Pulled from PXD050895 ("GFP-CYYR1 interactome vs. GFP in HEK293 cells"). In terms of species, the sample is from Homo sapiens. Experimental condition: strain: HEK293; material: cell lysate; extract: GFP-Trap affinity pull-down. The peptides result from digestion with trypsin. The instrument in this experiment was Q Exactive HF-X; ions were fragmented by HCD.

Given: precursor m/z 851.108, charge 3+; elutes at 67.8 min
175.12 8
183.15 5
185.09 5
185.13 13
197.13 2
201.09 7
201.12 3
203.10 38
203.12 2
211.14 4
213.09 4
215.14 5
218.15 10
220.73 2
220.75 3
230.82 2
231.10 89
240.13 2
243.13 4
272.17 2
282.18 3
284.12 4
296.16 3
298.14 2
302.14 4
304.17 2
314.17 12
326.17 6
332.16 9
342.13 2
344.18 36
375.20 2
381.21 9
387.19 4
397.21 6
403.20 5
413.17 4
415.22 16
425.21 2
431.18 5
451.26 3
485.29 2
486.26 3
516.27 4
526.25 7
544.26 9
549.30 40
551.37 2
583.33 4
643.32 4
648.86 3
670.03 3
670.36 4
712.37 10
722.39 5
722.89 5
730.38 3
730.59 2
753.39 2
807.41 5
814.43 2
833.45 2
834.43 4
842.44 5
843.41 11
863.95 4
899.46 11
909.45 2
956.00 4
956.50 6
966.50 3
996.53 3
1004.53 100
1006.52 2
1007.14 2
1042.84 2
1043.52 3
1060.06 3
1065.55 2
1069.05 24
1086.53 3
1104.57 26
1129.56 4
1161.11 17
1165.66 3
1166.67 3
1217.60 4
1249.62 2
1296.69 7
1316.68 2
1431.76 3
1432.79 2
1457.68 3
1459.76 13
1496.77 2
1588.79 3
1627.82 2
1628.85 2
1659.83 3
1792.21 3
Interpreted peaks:
218.15  y2
381.21  y3
549.30  y5
712.37  y6
843.41  y7
1043.52  y9
1457.68  y13
807.41  y14²⁺
863.95  y15²⁺
899.46  y16²⁺
956.00  y17²⁺
1004.53  y18²⁺
1069.05  y19²⁺
1104.57  y20²⁺
1161.11  y21²⁺
231.10  b2
344.18  b3
415.22  b4
544.26  b5
201.12  y2-NH3
1060.06  y19-H2O²⁺
213.09  b2-H2O
326.17  b3-H2O
397.21  b4-H2O
526.25  b5-H2O
203.10  a2
516.27  a5
183.15  internal PI-CO
185.13  internal LA
201.09  internal AE
211.14  internal PI
215.14  internal EL-CO
243.13  internal EL
282.18  internal PIA
296.16  internal ELA-H2O
298.14  internal AEP
314.17  internal ELA
332.16  internal YPA
403.20  internal PAYA
956.50  y17²⁺ iso1
Possible sequences:
* TELAEPIAIRPTSETVMYPAYAK (prob. 99%)
Molecular formula: C115H183N27O36S
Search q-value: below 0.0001
Taxon: Homo sapiens
Stretches of unproven order: T1-E2, P11-E14, T15-V16, P19-A20, A22-K23